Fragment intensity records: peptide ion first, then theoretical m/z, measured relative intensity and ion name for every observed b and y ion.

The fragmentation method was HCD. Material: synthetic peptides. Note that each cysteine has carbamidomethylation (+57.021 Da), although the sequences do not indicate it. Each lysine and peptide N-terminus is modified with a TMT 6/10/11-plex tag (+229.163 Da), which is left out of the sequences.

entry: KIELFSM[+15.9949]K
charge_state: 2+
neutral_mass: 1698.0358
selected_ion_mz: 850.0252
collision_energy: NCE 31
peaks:
376.276 (53) = y1;
523.311 (12) = y2;
545.357 (6) = b5++;
587.428 (100) = b1;
610.343 (28) = y3;
662.391 (7) = b7++;
700.512 (38) = b2;
757.412 (17) = y4;
829.555 (67) = b3;
870.496 (28) = y5;
942.639 (42) = b4;
999.538 (24) = y6;
1089.707 (45) = b5;
1112.622 (48) = y7;
1176.739 (27) = b6;
1323.775 (11) = b7
$$$$

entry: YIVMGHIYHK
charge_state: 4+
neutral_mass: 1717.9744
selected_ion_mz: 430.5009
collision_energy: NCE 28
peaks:
257.171 (7) = y2++;
309.518 (5) = y5+++;
328.526 (5) = y6+++;
338.703 (4) = y3++;
372.206 (9) = y7+++;
376.276 (25) = y1;
393.234 (42) = b1;
395.245 (10) = y4++;
405.229 (2) = y8+++;
463.774 (17) = y5++;
465.757 (6) = b6++;
492.285 (66) = y6++;
506.318 (100) = b2;
513.335 (24) = y2;
522.299 (4) = b7++;
557.805 (75) = y7++;
603.831 (2) = b8++;
605.386 (41) = b3;
607.339 (12) = y8++;
676.398 (34) = y3;
736.427 (1) = b4;
789.482 (8) = y4;
793.448 (3) = b5
$$$$

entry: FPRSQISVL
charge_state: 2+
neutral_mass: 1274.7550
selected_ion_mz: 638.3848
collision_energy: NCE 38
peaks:
132.102 (13) = y1;
231.170 (22) = y2;
318.202 (2) = y3;
359.216 (16) = b4++;
377.239 (47) = b1;
423.245 (30) = b5++;
474.291 (2) = b2;
479.787 (17) = b6++;
523.303 (100) = b7++;
559.345 (40) = y5;
572.837 (46) = b8++;
630.393 (5) = b3;
717.424 (3) = b4;
802.478 (1) = y7;
845.483 (4) = b5;
899.531 (30) = y8;
958.567 (4) = b6;
1045.599 (10) = b7;
1144.668 (2) = b8
$$$$

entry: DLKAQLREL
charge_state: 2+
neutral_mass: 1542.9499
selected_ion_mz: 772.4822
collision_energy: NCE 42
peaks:
345.197 (100) = b1;
417.246 (18) = y3;
443.792 (16) = b4++;
458.281 (25) = b2;
507.821 (59) = b5++;
530.330 (14) = y4;
543.845 (35) = y7++;
564.363 (21) = b6++;
600.387 (68) = y8++;
642.414 (23) = b7++;
706.935 (11) = b8++;
815.539 (14) = b3;
886.576 (9) = b4;
1014.635 (12) = b5;
1086.683 (22) = y7;
1127.719 (7) = b6;
1199.767 (47) = y8
$$$$

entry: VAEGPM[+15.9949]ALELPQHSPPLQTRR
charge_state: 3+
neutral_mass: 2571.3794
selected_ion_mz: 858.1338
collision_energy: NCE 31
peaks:
175.119 (46) = y1;
329.239 (33) = b1;
400.276 (12) = b2;
434.262 (8) = y7++;
477.778 (8) = y8++;
529.318 (29) = b3;
546.307 (12) = y9++;
586.340 (12) = b4;
658.863 (46) = y11++;
715.405 (96) = y12++;
779.926 (4) = y13++;
809.927 (8) = b13++;
836.468 (100) = y14++;
853.443 (46) = b14++;
867.516 (29) = y7;
871.987 (12) = y15++;
901.465 (12) = b7;
954.548 (12) = y8;
994.031 (4) = y17++;
1014.549 (8) = b8;
1022.541 (21) = y18++;
1087.063 (8) = y19++;
1091.607 (17) = y9;
1122.581 (33) = y20++;
1143.592 (33) = b9;
1199.641 (29) = b20++;
1256.676 (21) = b10;
1316.718 (12) = y11;
1481.787 (4) = b12
$$$$

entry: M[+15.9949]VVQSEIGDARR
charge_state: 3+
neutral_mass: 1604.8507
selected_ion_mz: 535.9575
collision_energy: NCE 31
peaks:
175.119 (40) = y1;
201.632 (100) = y3++;
287.656 (10) = y5++;
344.198 (65) = y6++;
377.206 (5) = b1;
402.257 (10) = y3;
452.236 (10) = y8++;
476.274 (25) = b2;
516.265 (10) = y9++;
517.284 (5) = y4;
565.799 (10) = y10++;
574.306 (30) = y5;
575.342 (35) = b3;
615.333 (15) = y11++;
687.390 (15) = y6;
703.401 (15) = b4;
716.377 (20) = b11++;
790.433 (10) = b5;
816.432 (5) = y7;
903.464 (5) = y8;
919.476 (30) = b6;
1204.608 (15) = b9
$$$$